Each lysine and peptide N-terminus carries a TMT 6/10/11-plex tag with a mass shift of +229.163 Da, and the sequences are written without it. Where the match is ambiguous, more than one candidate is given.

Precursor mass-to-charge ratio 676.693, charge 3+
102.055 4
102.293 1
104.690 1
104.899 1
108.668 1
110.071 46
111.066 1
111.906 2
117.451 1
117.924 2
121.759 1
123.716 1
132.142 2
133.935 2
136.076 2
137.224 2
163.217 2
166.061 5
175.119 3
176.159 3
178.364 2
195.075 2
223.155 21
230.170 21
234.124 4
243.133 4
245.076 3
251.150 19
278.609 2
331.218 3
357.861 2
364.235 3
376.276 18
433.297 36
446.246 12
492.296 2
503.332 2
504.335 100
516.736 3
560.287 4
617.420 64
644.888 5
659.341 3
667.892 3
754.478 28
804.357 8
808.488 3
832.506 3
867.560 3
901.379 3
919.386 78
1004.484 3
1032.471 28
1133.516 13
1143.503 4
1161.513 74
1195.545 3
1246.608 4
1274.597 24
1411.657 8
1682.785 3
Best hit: TDNDEDLEIHIAGK
Assignment confidence: very strong, 99%
Modified residues: only the fixed ones
Chemical formula: C81[13C]8H144N20[15N]2O31
Cleavages seen: 12 of 13
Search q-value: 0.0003
Order taken from the database: D4-E5
Peaks accounted for: imm(E) (102.055) | imm(H) (110.071) | internal IH-CO (223.155) | whole tag (230.170) | internal LE (243.133) | internal DE (245.076) | internal IH (251.150) | b1 (331.218) | internal IHI (364.235) | y1 (376.276) | y2 (433.297) | b2 (446.246) | y3 (504.335) | b3 (560.287) | y4 (617.420) | y5 (754.478) | b5 (804.357) | y6 (867.560) | b6-H2O (901.379) | b6 (919.386) | b7 (1032.471) | a8 (1133.516) | b8-H2O (1143.503) | b8 (1161.513) | a9 (1246.608) | b9 (1274.597) | b10 (1411.657)

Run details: Species of origin: Canis lupus familiaris. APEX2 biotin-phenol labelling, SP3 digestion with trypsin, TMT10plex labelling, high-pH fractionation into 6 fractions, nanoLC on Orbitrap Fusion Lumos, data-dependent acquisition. Recorded for this sample: strain: MDCK-II. Enzymatic digestion was performed using trypsin. The mass spectrometer used for acquisition was Orbitrap Fusion Lumos.